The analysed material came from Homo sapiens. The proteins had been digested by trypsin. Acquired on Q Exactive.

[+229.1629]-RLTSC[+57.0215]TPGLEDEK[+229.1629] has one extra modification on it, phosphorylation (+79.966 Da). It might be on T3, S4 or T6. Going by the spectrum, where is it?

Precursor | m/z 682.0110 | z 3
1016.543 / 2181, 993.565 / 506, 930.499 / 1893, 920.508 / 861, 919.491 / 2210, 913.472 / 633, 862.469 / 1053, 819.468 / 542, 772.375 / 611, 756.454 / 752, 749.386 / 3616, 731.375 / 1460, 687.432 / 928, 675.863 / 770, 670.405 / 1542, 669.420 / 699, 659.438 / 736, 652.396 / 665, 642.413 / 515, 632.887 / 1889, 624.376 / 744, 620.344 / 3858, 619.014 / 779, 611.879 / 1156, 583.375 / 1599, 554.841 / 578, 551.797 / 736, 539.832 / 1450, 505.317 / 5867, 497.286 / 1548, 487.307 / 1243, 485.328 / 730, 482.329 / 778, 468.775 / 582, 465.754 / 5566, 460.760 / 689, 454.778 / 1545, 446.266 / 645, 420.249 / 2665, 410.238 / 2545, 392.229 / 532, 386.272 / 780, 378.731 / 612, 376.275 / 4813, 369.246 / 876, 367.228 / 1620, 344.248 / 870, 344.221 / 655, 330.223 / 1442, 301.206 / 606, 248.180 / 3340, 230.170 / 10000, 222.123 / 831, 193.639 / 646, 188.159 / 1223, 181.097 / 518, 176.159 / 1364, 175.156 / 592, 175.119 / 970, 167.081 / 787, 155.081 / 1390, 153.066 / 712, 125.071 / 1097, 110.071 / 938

The modification sits at T6, so the peptide is [+229.1629]-RLTSC[+57.0215]T[+79.9663]PGLEDEK[+229.1629]. ion(s): b4(2+) at 344.221 and b4 at 687.432 | fits: T6 | does not fit: S4. Supporting ion data: b4(2+) at 344.221 and b4 at 687.432. Fit: T6, not T3.

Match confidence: 99%
Identified fragments:
m/z 230.170: tag ion
m/z 505.317: y2
m/z 465.754: b6-H3PO4(2+)
m/z 376.275: y1
m/z 620.344: y3
m/z 749.386: y4
m/z 919.491: y6
m/z 1016.543: y7
m/z 930.499: b6-H3PO4
m/z 583.375: b3-NH3
m/z 670.405: b4-NH3
m/z 731.375: y4-H2O
m/z 155.081: int. PG
m/z 487.307: y2-H2O
m/z 862.469: y5
m/z 687.432: b4
m/z 386.272: b1
m/z 482.329: b2-NH3
m/z 659.438: a4
m/z 669.420: b4-H2O
m/z 344.221: b4(2+)
m/z 193.639: b1(2+)